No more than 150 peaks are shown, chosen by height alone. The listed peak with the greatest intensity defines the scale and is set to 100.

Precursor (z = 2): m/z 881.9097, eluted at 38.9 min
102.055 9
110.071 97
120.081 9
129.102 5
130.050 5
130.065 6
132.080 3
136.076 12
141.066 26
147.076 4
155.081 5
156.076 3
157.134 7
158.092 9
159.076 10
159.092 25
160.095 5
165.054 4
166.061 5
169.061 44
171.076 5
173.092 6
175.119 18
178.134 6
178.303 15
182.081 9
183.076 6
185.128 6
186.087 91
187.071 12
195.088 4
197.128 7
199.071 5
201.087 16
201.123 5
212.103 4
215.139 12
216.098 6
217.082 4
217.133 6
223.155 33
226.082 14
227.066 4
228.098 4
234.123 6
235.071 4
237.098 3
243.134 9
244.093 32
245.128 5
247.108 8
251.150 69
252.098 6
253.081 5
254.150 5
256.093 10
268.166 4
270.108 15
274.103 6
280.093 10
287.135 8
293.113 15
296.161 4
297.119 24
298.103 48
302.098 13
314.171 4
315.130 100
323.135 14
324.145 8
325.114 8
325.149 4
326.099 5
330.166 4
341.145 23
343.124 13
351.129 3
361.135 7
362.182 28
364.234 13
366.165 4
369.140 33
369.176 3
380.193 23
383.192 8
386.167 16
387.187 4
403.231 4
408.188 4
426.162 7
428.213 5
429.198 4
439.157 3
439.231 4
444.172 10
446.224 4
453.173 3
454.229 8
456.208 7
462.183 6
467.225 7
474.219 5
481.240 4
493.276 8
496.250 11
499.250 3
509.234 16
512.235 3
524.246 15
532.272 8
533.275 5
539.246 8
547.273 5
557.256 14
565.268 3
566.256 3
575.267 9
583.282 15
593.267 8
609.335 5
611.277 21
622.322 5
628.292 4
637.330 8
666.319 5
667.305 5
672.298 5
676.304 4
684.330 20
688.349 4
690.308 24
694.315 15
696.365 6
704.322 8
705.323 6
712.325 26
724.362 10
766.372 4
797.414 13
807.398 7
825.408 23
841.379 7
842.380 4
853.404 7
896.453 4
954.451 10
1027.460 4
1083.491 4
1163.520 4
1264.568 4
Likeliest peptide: ANEALTSGSELHLEEY
Probability correct: 65%
Alternatives: another sequence or form [35%]
Measured neutral mass: 1761.805 Da
Fragment annotation: imm. E 102.055, imm. H 110.071, imm. Y 136.076, a2 158.092, b2-NH3 169.061, y1 182.081, b2 186.087, internal-GSE-H2O 256.093, internal-GSE 274.103, a3 287.135, y2-H2O 293.113, internal-EAL-H2O 296.161, b3-H2O 297.119, b3-NH3 298.103, internal-EAL 314.171, b3 315.130, internal-SEL 330.166, internal-SGSE 361.135, internal-ELH-H2O 362.182, internal-LHL 364.234, b4-NH3 369.140, internal-ELH 380.193, b4 386.167, internal-GSEL 387.187, internal-NEAL 428.213, internal-SELH 467.225, b5-H2O 481.240, internal-ELHL 493.276, b5 499.250, internal-HLEE 509.234, y5-H2O 672.298, y5 690.308, y10 1163.520, y11 1264.568

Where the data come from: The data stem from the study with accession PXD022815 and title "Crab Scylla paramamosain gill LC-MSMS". The sample material stems from Scylla paramamosain. Protease: trypsin. Tandem mass spectra were obtained on Orbitrap Fusion Lumos by means of HCD fragmentation.